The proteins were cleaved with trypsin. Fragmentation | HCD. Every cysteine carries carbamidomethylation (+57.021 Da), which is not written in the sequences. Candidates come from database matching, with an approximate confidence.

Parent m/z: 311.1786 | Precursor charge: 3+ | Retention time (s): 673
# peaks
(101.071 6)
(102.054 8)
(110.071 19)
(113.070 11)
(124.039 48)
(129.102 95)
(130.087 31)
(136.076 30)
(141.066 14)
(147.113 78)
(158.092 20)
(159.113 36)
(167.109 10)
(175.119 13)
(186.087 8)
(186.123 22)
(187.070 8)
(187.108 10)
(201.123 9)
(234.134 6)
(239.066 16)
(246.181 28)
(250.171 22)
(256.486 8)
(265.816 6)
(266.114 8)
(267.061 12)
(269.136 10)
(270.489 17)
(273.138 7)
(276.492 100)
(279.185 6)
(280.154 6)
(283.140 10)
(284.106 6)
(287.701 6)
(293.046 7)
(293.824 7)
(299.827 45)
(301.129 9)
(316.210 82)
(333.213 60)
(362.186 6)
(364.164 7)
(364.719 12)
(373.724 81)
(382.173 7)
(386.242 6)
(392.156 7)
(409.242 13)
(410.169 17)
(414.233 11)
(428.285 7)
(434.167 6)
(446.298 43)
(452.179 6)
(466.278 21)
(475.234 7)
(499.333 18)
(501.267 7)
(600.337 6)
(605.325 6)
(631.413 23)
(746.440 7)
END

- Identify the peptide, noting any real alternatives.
  NADGKLSVK
Confidence in the match: high, 99%

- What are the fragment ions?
  129.102	y1-H2O
130.087	y1-NH3
147.113	y1
158.092	a2
159.113	internal SV-CO
167.109	y3++
186.087	b2
186.123	internal GK
187.070	internal AD
187.108	internal SV
201.123	internal LS
246.181	y2
279.185	y5-NH3++
287.701	y5++
316.210	y6++
333.213	y3
364.719	y7-H2O++
373.724	y7++
386.242	internal GKLS
409.242	y8++
414.233	internal DGKL
428.285	y4-H2O
446.298	y4
631.413	y6
746.440	y7

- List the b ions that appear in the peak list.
  b2.

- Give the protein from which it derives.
  Costars family protein ABRACL (ABRACL, Q9P1F3), residues 21 to 29.